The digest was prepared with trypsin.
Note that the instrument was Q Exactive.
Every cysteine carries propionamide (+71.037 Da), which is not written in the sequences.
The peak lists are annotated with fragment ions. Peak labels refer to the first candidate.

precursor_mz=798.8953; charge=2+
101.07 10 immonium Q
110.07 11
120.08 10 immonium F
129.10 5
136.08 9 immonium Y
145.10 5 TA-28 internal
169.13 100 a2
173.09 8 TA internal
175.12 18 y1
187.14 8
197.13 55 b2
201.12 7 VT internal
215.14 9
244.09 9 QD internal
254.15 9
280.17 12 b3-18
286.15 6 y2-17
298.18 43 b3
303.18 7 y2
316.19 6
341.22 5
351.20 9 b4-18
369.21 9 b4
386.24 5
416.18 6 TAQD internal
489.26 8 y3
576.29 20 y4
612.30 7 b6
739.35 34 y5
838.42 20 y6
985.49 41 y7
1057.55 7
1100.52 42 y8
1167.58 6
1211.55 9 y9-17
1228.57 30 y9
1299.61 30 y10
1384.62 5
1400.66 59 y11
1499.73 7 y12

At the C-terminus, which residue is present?
Arginine (R)

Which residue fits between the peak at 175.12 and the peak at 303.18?
The gap amounts to 128.06; the matching residue is glutamine (Q) at residue mass 128.06.

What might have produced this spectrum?
PVTAQDFVYSWQR (confidence 99%)

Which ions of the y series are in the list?
y1, y2, y3, y4, y5, y6, y7, y8, y9, y10, y11 and y12.